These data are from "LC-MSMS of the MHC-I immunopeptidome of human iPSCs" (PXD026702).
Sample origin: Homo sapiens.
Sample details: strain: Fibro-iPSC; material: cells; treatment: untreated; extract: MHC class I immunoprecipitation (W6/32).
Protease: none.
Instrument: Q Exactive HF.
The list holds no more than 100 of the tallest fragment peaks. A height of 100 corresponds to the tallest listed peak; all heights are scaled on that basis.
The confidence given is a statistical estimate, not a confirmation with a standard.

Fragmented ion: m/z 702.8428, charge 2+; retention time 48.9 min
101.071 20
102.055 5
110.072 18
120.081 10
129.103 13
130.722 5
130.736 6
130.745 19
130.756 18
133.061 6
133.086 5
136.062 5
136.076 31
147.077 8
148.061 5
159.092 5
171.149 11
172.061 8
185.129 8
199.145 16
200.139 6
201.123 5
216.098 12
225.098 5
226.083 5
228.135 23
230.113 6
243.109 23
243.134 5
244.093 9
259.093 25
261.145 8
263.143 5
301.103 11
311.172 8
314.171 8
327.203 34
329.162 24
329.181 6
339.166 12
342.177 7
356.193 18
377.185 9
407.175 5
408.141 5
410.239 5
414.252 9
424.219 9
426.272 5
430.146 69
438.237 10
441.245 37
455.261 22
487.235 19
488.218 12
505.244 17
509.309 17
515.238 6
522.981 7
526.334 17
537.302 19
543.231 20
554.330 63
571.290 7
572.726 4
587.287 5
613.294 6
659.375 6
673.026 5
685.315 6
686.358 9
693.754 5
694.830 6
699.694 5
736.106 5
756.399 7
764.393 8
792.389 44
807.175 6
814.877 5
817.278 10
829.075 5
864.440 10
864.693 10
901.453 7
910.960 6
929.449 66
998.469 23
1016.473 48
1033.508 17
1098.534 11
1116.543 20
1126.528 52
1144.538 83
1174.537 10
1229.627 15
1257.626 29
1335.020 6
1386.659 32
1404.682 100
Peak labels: y1 +E at 148.061 | y2 +L at 261.145 | y5 +HSQ at 613.294 | b2 +(ac)-TD at 259.093 | b6 at 792.389 | b7 +H at 929.449 | b8 +S at 1016.473 | b9 +Q at 1144.538 | b10 +L at 1257.626 | y2-H2O at 243.134 | y8-NH3²⁺ at 487.235 | b8-H2O at 998.469 | b9-H2O at 1126.528 | a6 at 764.393 | a7 at 901.453 | a9 at 1116.543 | a10 at 1229.627 | p at 1404.682 | int(SQL-H2O) at 311.172 | int(SQL) at 329.181 | imm. Q at 101.071 | imm. E at 102.055 | imm. H at 110.072 | imm. Y at 136.076
Hits:
* (ac)-TDRYTIHSQLE (very strong)
Modifications: acetylation on the N-terminus; Chemical formula: C60H93N17O22; Mass error: +2.1 ppm; Matched intensity: 42%; Bonds covered: 6 of 10; Source protein: Splicing factor 3B subunit 5 (SF3B5, Q9BWJ5); Residues: 2-12; Order not fixed by the main ion series: T1-D2, R3-I6